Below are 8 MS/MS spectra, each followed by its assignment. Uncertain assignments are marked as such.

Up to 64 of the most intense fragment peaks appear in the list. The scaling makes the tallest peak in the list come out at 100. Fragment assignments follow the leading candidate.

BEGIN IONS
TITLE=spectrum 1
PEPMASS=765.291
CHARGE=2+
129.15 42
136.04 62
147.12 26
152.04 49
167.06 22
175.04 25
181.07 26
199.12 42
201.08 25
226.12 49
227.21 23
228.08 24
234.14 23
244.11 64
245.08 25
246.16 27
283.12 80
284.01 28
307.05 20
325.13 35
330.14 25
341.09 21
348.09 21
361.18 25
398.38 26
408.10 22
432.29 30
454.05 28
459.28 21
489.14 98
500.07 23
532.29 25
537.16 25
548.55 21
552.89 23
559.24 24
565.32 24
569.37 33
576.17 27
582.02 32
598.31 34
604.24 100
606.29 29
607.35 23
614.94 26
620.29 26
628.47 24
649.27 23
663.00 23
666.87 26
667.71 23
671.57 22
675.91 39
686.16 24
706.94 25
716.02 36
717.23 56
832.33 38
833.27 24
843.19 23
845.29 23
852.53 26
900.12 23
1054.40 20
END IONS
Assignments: 175.04 = y1, 361.18 = y3, 432.29 = y4, 489.14 = y5, 604.24 = y6, 717.23 = y7, 832.33 = y8, 199.12 = b2-H2O, 246.16 = a3, 716.02 = parent-H3PO4^2, 833.27 = y8 isotope
Candidate: ESGS[Phospho]EQDLDGAGER (confidence 65%) or ES[Phospho]GSEQDLDGAGER (confidence 35%)
The peaks do not settle the modification site.
Protein: Zinc finger CCCH domain-containing protein 18 (Zc3h18, Q0P678)
Position in protein: 30-43

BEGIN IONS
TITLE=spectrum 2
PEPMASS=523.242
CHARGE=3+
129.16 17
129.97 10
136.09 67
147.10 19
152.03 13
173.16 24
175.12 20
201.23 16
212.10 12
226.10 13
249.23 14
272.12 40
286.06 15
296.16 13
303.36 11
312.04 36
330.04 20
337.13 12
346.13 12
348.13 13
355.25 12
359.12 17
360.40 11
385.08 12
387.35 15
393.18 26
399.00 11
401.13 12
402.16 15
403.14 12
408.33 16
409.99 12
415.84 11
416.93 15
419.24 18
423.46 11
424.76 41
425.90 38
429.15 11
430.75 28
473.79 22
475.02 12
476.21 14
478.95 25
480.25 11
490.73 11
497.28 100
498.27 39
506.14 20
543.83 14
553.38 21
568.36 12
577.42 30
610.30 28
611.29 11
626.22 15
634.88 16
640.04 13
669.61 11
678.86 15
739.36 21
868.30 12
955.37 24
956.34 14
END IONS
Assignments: -
Candidate: unassigned

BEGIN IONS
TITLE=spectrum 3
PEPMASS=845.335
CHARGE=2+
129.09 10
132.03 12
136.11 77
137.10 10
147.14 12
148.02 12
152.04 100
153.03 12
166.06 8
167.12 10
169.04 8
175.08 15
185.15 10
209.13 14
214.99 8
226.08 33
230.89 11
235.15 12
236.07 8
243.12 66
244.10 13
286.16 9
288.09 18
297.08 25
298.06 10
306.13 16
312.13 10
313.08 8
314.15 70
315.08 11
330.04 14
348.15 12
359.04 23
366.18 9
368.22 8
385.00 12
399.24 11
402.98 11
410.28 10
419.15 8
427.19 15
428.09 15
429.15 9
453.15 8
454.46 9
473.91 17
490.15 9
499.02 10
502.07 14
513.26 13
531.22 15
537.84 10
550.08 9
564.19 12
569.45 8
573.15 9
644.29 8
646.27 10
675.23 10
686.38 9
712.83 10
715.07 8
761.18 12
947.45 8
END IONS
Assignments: 243.12 = b2, 314.15 = b3, 427.19 = b4, 288.09 = y3-H3PO4, 368.22 = y3-H2O, 359.04 = y4-H3PO4, 531.22 = y6-H3PO4, 646.27 = y7-H3PO4, 761.18 = y8-H3PO4, 226.08 = b2-NH3, 297.08 = b3-NH3, 410.28 = b4-NH3, 573.15 = b5-NH3, 644.29 = b6-NH3, 214.99 = a2, 286.16 = a3, 399.24 = a4, 136.11 = Imm-Y
Candidate: NQAIYAAVDDGDAS[Phospho]AE (confidence 99%)
Monoisotopic mass: 1688.6567 Da
Share of listed intensity explained: 42%
Protein: Lariat debranching enzyme (Dbr1, Q923B1)
Position in protein: 535-550
Order not fixed by the main ion series: N1-Q2, Y5-E16

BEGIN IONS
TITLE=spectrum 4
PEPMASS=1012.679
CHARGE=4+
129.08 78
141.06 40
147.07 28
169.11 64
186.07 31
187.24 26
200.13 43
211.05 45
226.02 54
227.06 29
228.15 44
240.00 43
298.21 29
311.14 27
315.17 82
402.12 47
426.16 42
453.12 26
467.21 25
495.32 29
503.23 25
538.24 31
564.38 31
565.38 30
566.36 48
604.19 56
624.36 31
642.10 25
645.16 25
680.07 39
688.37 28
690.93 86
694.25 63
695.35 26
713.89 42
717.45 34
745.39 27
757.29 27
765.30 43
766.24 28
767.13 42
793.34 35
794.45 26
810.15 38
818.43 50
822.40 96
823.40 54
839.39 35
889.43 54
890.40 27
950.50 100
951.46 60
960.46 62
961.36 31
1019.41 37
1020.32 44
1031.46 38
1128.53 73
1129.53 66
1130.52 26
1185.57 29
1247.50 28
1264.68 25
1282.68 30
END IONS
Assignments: 147.07 = y1, 315.17 = y3, 402.12 = y4, 503.23 = y5, 604.19 = y6, 717.45 = y7, 818.43 = y8, 889.43 = y9, 960.46 = y10, 1031.46 = y11, 1128.53 = y12, 228.15 = b2, 495.32 = b5, 566.36 = b6, 694.25 = b7, 765.30 = b8, 822.40 = b9, 950.50 = b10, 1247.50 = b13, 624.36 = b13^2, 688.37 = b14^2, 129.08 = y1-H2O, 211.05 = b2-NH3, 200.13 = a2, 467.21 = a5, 695.35 = b7 isotope, 823.40 = b9 isotope, 890.40 = y9 isotope, 951.46 = b10 isotope, 961.36 = y10 isotope, 1129.53 = y12 isotope
Candidate: ARPVAAQAGKPEAKSS[Phospho]EES[Phospho]ESDS[Phospho]GET[Phospho]PAAATLTTSPAK (confidence 15%) or ARPVAAQAGKPEAKS[Phospho]SEES[Phospho]ES[Phospho]DSGET[Phospho]PAAATLTTSPAK (confidence 15%) or ARPVAAQAGKPEAKS[Phospho]SEES[Phospho]ESDS[Phospho]GET[Phospho]PAAATLTTSPAK (confidence 15%) or ARPVAAQAGKPEAKS[Phospho]SEESES[Phospho]DS[Phospho]GET[Phospho]PAAATLTTSPAK (confidence 15%) or anything else (confidence 40%)
The peaks do not settle the modification site.

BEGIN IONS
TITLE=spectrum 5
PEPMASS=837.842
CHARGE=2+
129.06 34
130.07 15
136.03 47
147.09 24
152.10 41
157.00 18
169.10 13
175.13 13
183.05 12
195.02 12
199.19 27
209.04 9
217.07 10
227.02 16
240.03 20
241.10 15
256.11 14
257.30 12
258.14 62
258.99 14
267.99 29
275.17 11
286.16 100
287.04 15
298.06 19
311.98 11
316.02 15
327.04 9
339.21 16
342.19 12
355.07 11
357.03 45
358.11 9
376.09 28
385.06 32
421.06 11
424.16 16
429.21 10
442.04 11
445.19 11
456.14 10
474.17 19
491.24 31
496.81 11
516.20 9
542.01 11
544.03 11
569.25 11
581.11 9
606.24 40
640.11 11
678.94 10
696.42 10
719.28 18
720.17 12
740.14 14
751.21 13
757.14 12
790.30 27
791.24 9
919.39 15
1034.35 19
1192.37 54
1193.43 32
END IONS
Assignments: 147.09 = y1, 275.17 = y2, 376.09 = y3, 491.24 = y4, 606.24 = y5, 719.28 = y6, 790.30 = y7, 919.39 = y8, 1034.35 = y9, 1192.37 = y11, 129.06 = y1-H2O, 474.17 = y4-NH3, 157.00 = b2-H3PO4, 286.16 = b3-H3PO4, 385.06 = b4-H3PO4, 442.04 = b5-H3PO4, 227.02 = a2, 791.24 = y7 isotope, 1193.43 = y11 isotope
Candidate: SS[Phospho]EVGTDEALDDTQK (confidence 65%) or S[Phospho]SEVGTDEALDDTQK (confidence 25%) or SSEVGT[Phospho]DEALDDTQK (confidence 5%)
The peaks do not settle the modification site.
Protein: STE20-like serine/threonine-protein kinase (Slk, O54988)
Position in protein: 542-556

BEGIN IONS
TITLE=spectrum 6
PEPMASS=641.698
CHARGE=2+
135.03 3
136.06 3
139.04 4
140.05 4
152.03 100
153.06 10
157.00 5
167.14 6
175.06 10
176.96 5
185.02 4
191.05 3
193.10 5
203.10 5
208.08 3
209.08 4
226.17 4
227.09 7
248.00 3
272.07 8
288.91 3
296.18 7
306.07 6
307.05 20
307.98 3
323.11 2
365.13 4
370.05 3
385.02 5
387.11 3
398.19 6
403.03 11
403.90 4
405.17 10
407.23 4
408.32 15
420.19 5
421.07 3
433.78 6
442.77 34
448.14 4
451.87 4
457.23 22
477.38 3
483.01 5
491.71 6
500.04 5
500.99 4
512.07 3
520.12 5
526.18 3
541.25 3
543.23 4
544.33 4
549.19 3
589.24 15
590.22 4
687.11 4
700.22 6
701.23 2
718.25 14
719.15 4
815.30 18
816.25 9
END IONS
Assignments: 405.17 = y3, 520.12 = y4, 687.11 = y5, 457.23 = y7^2, 203.10 = b2, 370.05 = b3, 589.24 = y5-H3PO4, 718.25 = y6-H3PO4, 815.30 = y7-H3PO4, 408.32 = y7-H3PO4^2, 185.02 = b2-H2O, 272.07 = b3-H3PO4, 175.06 = y1 or a2, 590.22 = y5-H3PO4 isotope, 719.15 = y6-H3PO4 isotope
Candidate: SDS[Phospho]PES[Phospho]DTER (confidence 85%) or S[Phospho]DSPES[Phospho]DTER (confidence 5%) or SDS[Phospho]PESDT[Phospho]ER (confidence 5%)
The peaks do not settle the modification site.
Monoisotopic mass: 1281.3799 Da
Share of listed intensity explained: 28%
Protein: Pre-mRNA-processing factor 40 homolog A (Prpf40a, Q9R1C7)
Position in protein: 879-888
Order not fixed by the main ion series: S1-D2, P4-E5, T8-R10

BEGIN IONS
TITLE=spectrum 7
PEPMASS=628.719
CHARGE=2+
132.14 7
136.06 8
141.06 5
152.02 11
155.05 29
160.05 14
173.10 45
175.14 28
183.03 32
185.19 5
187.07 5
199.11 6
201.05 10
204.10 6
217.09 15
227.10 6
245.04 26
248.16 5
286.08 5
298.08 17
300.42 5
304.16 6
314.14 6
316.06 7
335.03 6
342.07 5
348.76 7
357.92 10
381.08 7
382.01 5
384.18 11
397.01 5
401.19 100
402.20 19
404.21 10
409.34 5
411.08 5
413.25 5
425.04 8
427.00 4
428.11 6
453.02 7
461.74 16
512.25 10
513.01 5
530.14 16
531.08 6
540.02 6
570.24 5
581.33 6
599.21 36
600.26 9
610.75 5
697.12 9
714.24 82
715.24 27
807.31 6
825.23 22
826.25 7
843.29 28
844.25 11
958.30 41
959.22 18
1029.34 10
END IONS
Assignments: 175.14 = y1, 304.16 = y2, 401.19 = y3, 530.14 = y4, 697.12 = y5, 201.05 = b2, 316.06 = b3, 286.08 = y2-H2O, 384.18 = y3-NH3, 512.25 = y4-H2O, 599.21 = y5-H3PO4, 714.24 = y6-H3PO4, 357.92 = y6-H3PO4^2, 843.29 = y7-H3PO4, 958.30 = y8-H3PO4, 1029.34 = y9-H3PO4, 183.03 = b2-H2O, 298.08 = b3-H2O, 427.00 = b4-H2O, 173.10 = a2, 402.20 = y3 isotope, 531.08 = y4 isotope, 600.26 = y5-H3PO4 isotope, 715.24 = y6-H3PO4 isotope, 844.25 = y7-H3PO4 isotope, 959.22 = y8-H3PO4 isotope
Candidate: EADEDS[Phospho]EPER (confidence 99%)
Monoisotopic mass: 1255.4242 Da
Share of listed intensity explained: 65%
Protein: Ubiquitin carboxyl-terminal hydrolase 39 (Usp39, Q3TIX9)
Position in protein: 76-85
Order not fixed by the main ion series: E1-A2, E4-D5

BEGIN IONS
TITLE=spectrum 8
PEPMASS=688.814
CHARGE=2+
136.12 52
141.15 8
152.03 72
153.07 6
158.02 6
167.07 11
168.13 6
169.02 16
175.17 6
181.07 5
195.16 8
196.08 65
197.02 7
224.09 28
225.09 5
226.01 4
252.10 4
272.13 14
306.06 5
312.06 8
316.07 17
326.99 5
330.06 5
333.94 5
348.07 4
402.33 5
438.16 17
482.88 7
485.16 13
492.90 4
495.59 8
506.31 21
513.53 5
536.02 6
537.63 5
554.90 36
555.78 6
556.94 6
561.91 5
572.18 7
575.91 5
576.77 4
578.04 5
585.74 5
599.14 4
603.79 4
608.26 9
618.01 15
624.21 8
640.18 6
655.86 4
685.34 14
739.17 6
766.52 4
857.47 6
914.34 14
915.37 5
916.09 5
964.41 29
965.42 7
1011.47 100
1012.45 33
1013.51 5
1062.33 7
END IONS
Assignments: 485.16 = y5, 572.18 = y6, 685.34 = y7, 857.47 = y9, 914.34 = y10, 1011.47 = y11, 506.31 = y11^2, 554.90 = y12^2, 158.02 = y1-NH3, 348.07 = b3-H2O, 915.37 = y10 isotope, 1012.45 = y11 isotope
Candidate: TS[Phospho]PPGGDLSPAAAR (confidence 85%) or T[Phospho]SPPGGDLSPAAAR (confidence 15%)
The peaks do not settle the modification site.
Monoisotopic mass: 1375.6133 Da
Share of listed intensity explained: 31%
Protein: Forkhead box protein C2 (Foxc2, Q61850)
Position in protein: 279-292
Order not fixed by the main ion series: T1-S2, G6-D7, P10-R14

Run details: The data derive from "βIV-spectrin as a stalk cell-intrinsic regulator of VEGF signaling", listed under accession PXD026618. The sample material stems from Mus musculus. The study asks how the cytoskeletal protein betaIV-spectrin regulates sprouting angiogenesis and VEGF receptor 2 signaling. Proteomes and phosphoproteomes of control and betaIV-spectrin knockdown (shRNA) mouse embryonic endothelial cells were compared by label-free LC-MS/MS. Instrument | Orbitrap Fusion Lumos. The fragment scans are low resolution (about ±0.5 m/z).